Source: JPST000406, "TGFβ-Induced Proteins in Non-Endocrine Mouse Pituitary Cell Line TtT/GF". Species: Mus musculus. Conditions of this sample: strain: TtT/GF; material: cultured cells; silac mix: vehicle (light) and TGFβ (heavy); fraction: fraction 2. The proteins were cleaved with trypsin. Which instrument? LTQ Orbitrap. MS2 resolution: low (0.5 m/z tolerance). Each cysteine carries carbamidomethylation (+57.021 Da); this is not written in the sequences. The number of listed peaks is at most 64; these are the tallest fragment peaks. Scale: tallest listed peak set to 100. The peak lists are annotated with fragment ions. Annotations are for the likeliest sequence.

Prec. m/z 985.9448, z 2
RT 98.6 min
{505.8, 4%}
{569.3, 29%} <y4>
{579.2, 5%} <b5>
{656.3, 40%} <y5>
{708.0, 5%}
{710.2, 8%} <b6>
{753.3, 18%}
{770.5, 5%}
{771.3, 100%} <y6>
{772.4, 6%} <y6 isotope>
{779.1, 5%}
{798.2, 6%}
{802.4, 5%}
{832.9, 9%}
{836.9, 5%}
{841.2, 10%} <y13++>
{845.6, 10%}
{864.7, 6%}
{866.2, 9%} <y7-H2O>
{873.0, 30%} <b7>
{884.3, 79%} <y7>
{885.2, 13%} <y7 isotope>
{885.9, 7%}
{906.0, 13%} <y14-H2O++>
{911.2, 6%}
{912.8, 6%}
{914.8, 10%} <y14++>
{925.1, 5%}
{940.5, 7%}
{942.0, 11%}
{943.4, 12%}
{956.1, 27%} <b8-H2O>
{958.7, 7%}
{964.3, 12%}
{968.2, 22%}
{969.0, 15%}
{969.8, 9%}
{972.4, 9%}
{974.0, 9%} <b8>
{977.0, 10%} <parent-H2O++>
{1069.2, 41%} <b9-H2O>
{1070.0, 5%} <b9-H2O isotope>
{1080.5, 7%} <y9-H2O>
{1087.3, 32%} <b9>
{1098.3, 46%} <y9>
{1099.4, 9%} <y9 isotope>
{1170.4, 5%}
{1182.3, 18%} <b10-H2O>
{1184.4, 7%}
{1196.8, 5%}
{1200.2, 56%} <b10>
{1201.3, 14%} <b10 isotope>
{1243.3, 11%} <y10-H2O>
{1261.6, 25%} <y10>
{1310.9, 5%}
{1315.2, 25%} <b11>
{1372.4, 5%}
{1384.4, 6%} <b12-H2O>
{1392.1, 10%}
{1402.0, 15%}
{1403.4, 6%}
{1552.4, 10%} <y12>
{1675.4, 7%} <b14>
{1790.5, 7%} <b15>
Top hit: AAFECMYTLLDSCLDR(+6) - almost certain, 99%
PTMs: a heavy SILAC label on R16 | Chemical formula: C77[13C]6H129N21O28S3 | Intensity explained: 73% | Bond coverage: 13 of 15 | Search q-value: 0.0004 | Protein match: Cullin-associated NEDD8-dissociated protein 1 (Cand1, Q6ZQ38) | Species: Mus musculus | Neutral mass: 1969.875 Da | Stretches of unproven order: C13-L14